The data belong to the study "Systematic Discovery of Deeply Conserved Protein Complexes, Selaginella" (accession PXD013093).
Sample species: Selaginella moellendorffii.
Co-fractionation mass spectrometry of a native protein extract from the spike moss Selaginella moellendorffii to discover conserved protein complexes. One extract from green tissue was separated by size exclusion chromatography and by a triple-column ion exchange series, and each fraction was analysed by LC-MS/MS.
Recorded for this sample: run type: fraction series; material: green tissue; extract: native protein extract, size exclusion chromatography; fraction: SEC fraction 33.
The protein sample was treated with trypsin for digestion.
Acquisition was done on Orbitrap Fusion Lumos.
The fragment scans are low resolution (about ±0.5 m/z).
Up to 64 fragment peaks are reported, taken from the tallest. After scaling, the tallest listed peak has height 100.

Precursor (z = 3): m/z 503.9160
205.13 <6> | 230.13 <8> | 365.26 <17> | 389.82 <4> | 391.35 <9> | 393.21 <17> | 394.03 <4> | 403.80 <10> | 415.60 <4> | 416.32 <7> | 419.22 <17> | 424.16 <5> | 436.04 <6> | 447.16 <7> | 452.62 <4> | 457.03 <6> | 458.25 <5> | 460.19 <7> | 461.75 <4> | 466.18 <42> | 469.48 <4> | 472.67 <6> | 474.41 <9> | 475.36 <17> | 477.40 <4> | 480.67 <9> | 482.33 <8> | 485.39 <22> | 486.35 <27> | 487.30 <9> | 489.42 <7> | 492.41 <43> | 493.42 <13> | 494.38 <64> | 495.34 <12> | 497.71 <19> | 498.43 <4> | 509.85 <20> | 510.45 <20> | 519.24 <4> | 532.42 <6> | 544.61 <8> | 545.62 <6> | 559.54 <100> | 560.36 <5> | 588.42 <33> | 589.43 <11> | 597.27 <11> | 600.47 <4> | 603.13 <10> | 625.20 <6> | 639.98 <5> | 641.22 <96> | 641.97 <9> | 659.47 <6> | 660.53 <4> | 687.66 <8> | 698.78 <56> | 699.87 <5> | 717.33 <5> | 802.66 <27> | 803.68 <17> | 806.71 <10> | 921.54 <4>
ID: GGDYVPDFDKLQR (prob. 99%)
Formula: C67H100N18O22; Calculated mass: 1508.7260 Da; Mass error: +0.1 ppm; Share of listed intensity explained: 51%; Organism: Selaginella moellendorffii; Observed mass: 1508.726 Da; Stretches of unproven order: F8-D9, L11-R13
Labelled peaks: 230.13 [b3]; 365.26 [a4]; 393.21 [b4]; 394.03 [b4 iso1]; 403.80 [y6^2]; 416.32 [y3]; 466.18 [y11^3]; 474.41 [b5-H2O]; 485.39 [y12^3]; 492.41 [b5]; 493.42 [b5 iso1]; 509.85 [y8^2]; 544.61 [y4]; 559.54 [y9^2]; 641.22 [y10^2]; 698.78 [y11^2]; 806.71 [y6]; 921.54 [y7]